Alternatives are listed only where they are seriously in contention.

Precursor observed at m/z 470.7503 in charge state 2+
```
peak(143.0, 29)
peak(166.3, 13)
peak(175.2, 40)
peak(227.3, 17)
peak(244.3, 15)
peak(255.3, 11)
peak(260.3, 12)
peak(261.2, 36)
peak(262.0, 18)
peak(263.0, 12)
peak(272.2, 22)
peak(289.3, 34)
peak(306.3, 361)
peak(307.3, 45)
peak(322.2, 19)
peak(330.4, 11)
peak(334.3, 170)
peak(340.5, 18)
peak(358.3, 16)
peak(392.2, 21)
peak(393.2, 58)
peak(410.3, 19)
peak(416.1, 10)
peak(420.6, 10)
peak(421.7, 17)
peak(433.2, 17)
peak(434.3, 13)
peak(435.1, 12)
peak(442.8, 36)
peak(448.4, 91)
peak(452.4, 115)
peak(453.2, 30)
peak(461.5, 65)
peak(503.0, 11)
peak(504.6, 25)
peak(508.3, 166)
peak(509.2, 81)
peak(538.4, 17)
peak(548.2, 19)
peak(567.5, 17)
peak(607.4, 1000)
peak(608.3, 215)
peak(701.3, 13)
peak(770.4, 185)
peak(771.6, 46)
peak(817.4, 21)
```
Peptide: [Carbamidomethyl]-IYVDAFR (0.80)
Fragment annotation:
y1+	175.2
y3+	393.2
y4+	508.3
y5+	607.4
y6+	770.4
b2+	334.3
a1+	143.0
a2+	306.3
y5+ iso1	608.3
y6+ iso1	771.6

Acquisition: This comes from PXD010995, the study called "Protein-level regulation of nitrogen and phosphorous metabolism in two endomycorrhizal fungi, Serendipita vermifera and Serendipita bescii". Sample species: Serendipita vermifera MAFF 305830. Protein cleavage by trypsin. Low-resolution MS/MS; allow 0.5 m/z on fragment masses.